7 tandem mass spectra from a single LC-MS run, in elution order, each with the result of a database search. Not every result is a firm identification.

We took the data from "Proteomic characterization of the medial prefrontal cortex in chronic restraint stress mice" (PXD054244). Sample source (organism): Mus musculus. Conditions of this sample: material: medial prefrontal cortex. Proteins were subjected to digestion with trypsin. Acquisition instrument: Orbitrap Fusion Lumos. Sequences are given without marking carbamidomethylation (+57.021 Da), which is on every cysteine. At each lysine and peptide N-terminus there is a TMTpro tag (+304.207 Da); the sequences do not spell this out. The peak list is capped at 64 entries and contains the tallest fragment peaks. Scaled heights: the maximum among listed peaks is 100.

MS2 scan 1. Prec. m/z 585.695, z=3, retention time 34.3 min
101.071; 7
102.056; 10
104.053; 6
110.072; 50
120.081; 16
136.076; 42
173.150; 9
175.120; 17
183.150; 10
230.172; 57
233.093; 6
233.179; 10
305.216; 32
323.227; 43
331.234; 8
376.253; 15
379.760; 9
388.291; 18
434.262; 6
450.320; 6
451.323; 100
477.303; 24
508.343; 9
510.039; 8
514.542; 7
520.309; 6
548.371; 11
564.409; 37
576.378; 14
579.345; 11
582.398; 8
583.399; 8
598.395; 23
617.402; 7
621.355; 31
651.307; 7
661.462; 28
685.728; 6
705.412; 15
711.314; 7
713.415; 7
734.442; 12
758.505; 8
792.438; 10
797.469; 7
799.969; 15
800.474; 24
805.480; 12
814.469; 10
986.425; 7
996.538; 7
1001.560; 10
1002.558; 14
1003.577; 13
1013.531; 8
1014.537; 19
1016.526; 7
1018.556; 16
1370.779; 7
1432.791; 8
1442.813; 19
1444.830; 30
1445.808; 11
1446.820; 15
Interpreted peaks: immonium F 120.08; tag ion 305.22; y1+ 451.32; b5++ 579.35; y2+ 598.40; y3+ 713.42; y4+ 814.47; y6+ 1018.56
Proposed sequence: KGFTDFK
Confidence in the match: 85%
Not ruled out: anything else [15%]
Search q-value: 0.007

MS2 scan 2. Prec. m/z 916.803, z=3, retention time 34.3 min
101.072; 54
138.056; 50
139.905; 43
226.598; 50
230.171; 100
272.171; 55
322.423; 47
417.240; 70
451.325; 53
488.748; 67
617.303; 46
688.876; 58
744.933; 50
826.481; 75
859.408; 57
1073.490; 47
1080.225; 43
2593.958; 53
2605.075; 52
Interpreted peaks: -
Proposed sequence: unidentified

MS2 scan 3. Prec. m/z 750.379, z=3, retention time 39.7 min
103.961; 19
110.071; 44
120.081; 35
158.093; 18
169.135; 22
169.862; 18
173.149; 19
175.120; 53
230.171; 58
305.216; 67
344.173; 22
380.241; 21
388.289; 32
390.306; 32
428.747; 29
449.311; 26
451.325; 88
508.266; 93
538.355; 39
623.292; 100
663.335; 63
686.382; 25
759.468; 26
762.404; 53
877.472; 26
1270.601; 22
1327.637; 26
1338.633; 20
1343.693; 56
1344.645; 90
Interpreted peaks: -
Proposed sequence: no confident match

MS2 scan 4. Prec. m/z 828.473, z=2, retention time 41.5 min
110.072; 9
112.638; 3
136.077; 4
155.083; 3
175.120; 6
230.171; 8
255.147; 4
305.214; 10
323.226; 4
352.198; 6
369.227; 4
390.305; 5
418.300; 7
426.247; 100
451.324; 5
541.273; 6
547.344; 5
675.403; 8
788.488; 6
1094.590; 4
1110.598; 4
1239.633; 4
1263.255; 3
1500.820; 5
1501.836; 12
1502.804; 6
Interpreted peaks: -
Proposed sequence: unidentified
A peptide near this m/z would explain some peaks: LEQLSAGLDGPPR (2+), giving y1+ 175.12; y3+ 369.23; y4+ 426.25; y5+ 541.27; b2+ 547.34; b3+ 675.40; b4+ 788.49; y12+ 1239.63

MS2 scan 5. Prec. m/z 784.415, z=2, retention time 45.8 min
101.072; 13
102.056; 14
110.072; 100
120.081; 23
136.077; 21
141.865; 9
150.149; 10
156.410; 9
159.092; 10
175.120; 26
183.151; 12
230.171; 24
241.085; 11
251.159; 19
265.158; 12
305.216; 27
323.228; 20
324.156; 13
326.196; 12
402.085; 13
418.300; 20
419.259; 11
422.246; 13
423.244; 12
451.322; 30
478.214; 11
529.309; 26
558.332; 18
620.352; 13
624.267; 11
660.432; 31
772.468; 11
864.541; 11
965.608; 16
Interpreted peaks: -
Proposed sequence: unassigned

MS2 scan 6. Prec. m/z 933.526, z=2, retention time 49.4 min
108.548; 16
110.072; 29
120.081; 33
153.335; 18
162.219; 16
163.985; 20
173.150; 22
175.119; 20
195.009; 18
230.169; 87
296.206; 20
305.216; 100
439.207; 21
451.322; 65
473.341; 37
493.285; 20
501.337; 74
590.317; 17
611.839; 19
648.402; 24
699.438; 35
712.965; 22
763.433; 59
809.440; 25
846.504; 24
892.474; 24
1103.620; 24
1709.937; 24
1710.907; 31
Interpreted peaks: -
Proposed sequence: no reliable match

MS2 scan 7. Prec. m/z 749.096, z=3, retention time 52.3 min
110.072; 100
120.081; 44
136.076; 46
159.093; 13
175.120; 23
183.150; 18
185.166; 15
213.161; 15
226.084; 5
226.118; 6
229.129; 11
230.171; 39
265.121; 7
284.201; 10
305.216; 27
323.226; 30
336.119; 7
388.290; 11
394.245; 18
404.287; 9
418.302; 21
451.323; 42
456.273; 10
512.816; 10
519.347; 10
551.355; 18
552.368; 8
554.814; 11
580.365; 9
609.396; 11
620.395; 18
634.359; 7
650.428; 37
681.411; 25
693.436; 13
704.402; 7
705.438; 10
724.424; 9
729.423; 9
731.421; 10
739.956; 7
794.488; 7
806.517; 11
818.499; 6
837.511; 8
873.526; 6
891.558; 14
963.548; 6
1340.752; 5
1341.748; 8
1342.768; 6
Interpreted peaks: -
Proposed sequence: unidentified